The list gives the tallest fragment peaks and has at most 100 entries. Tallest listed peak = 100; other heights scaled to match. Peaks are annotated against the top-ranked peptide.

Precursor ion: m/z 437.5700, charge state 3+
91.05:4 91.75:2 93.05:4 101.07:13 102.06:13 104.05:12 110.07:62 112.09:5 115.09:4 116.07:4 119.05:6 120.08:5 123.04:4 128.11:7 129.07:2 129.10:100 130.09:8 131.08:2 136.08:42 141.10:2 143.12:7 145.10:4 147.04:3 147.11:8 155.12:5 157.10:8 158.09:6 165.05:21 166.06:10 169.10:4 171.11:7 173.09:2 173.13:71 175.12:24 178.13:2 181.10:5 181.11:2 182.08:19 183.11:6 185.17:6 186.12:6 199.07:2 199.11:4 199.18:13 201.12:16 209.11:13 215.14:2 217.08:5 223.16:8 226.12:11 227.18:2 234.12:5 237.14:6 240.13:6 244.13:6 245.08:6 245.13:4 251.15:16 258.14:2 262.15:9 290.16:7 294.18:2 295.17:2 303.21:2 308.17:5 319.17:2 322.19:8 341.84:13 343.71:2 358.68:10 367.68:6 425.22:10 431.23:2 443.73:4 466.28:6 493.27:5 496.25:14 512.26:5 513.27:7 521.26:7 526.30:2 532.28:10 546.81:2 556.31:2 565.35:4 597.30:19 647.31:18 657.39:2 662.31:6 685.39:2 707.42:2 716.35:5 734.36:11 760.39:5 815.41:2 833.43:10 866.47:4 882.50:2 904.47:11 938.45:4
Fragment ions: 175.12 y1 +R, 262.15 y2 +S, 425.22 y3 +Y, 496.25 y4 +A, 597.30 y5 +T, 734.36 y6 +H, 367.68 y6^2, 833.43 y7 +V, 904.47 y8 +A, 521.26 y9^2 +H, 157.10 b2 +GV, 158.09 y1-17, 245.13 y2-17, 716.35 y6-18, 358.68 y6-18^2, 815.41 y7-18, 443.73 y8-18^2, 512.26 y9-18^2, 129.10 a2, 143.12 internal-AV-28, 145.10 internal-TA-28, 171.11 internal-AV, 173.09 internal-TA, 223.16 internal-LH-28, 237.14 internal-VH, 251.15 internal-LH, 308.17 internal-HAV, 322.19 internal-LHA, 110.07 imm. H, 112.09 imm. R-17, 136.08 imm. Y
Suggested sequence: GVLHAVHTAYSR
Match probability: 0.99
Formula: C58H91N19O16; Mass error: -0.7 ppm; Intensity explained: 49%; Bonds covered: 10 of 11; Source protein: Nitric oxide synthase, inducible (NOS2, P35228); Protein positions: 1036-1047; Taxon: Homo sapiens; Neutral mass: 1309.688 Da; Residues the ladder does not order: G1-V2

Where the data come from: In terms of species, the sample is from Homo sapiens. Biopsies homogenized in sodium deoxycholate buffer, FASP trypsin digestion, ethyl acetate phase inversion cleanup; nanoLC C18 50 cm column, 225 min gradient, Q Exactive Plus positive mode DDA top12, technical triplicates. Sample conditions: material: colon mucosa biopsy (sigmoid); clinical group: ulcerative colitis (non-inflamed tissue); method: nanoLC C18, Q Exactive Plus, positive DDA, label-free. The proteins were cleaved with trypsin. Fragmentation type: HCD.